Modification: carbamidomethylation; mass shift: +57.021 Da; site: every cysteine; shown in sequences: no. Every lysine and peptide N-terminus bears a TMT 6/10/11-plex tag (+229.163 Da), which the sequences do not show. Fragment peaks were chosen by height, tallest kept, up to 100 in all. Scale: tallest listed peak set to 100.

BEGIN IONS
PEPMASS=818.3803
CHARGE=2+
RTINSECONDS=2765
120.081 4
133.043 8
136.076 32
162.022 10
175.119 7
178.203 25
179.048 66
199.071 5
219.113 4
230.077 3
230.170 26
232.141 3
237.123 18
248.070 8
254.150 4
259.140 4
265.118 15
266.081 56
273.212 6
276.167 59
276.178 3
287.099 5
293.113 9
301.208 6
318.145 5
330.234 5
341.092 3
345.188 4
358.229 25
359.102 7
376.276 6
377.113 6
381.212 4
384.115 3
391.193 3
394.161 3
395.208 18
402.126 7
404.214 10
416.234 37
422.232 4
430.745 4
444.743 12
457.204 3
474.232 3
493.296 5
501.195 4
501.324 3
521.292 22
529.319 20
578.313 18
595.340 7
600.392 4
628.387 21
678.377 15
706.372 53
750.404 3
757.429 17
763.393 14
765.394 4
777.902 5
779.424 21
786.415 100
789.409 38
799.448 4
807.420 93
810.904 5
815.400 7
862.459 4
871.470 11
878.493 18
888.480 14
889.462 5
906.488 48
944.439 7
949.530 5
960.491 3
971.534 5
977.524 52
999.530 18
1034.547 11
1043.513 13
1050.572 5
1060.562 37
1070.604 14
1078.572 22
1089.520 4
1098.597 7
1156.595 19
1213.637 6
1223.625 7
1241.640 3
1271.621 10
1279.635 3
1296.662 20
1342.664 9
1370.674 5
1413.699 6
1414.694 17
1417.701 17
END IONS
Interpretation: QYGQTVATYESC
Conf.: 99%
Precursor mass error: +0.7 ppm; Explained intensity: 53%; From protein: Carnitine O-palmitoyltransferase 2, mitochondrial (Cpt2, P52825); Protein positions: 478-489; Measured neutral mass: 1634.746 Da; Cleavage: one end was not made by the enzyme
Assigned peaks: 133.04 imm C(cam) | 136.08 imm Y | 179.05 y1 | 230.17 tag ion | 237.12 int. TY-28 | 248.07 y2-18 | 265.12 int. TY | 266.08 y2 | 293.11 int. YE | 330.23 a1 | 358.23 b1 | 377.11 y3-18 | 394.16 int. TYE | 493.30 a2 | 521.29 b2 | 578.31 b3 | 678.38 a4 | 706.37 b4 | 779.42 a5 | 789.41 b5-18 | 807.42 b5 | 878.49 a6 | 888.48 b6-18 | 889.46 b6-17 | 906.49 b6 | 949.53 a7 | 960.49 b7-17 | 977.52 b7 | 1050.57 a8 | 1060.56 b8-18 | 1078.57 b8 | 1213.64 a9 | 1223.63 b9-18 | 1241.64 b9 | 1370.67 b10

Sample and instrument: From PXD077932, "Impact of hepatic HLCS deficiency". Species: Mus musculus. Experimental condition: run type: fraction series; material: liver; genotype: Hlcs floxed; time: 24 h fasted; tmt mix: eGFP-injected control and iCre-injected Hlcs liver knockout; fraction: 11. The protease used was trypsin. Instrument: Orbitrap Fusion Lumos; fragmentation: HCD.